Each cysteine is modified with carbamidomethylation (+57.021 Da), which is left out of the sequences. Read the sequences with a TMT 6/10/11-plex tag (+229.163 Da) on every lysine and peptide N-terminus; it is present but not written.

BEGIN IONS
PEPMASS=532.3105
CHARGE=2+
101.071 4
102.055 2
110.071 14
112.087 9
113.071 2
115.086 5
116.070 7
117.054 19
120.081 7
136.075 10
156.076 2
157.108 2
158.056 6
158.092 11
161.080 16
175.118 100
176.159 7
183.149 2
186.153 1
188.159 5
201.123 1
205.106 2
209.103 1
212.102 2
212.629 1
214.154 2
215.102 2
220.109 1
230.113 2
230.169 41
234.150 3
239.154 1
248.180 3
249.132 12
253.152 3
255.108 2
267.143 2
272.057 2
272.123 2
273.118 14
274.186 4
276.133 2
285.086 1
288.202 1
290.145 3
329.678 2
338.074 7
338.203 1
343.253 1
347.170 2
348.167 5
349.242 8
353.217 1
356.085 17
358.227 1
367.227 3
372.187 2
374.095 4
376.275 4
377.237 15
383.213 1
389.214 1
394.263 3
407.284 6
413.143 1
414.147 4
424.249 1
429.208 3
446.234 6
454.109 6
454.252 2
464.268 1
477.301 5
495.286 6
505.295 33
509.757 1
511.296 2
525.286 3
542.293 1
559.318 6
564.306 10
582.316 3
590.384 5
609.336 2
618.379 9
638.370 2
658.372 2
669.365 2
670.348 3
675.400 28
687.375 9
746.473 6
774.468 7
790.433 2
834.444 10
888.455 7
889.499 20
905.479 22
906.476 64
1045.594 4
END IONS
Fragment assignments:
175.118,y1 +R
290.145,y2 +D
389.214,y3 +V
446.234,y4 +G
559.318,y5 +I
687.375,y6 +Q
377.237,b1 +F
505.295,b2 +Q
618.379,b3 +I
675.400,b4 +G
774.468,b5 +V
889.499,b6 +D
157.108,y1-18
158.092,y1-17
273.118,y2-17
372.187,y3-17
429.208,y4-17
542.293,y5-17
669.365,y6-18
670.348,y6-17
658.372,b4-17
349.242,a1
477.301,a2
590.384,a3
746.473,a5
215.102,int. VD
272.123,int. GVD
101.071,immonium Q
112.087,immonium R-17
120.081,immonium F
230.169,whole tag
Peptide call: FQIGVDR
Confidence in the match: very high
Alternatives: none
Modified residues: only the fixed ones; Mass error: +3.7 ppm; Intensity explained: 51%; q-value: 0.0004; Measured neutral mass: 1062.606 Da

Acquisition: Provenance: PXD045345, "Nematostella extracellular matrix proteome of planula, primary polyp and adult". Derived from Nematostella vectensis. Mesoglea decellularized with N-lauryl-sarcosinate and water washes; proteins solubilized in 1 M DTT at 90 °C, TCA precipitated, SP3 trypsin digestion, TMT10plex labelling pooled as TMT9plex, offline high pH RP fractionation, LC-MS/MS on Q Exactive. Sample details: material: decellularized mesoglea (extracellular matrix). Cleaved with trypsin. Measurements were performed with Q Exactive as the instrument.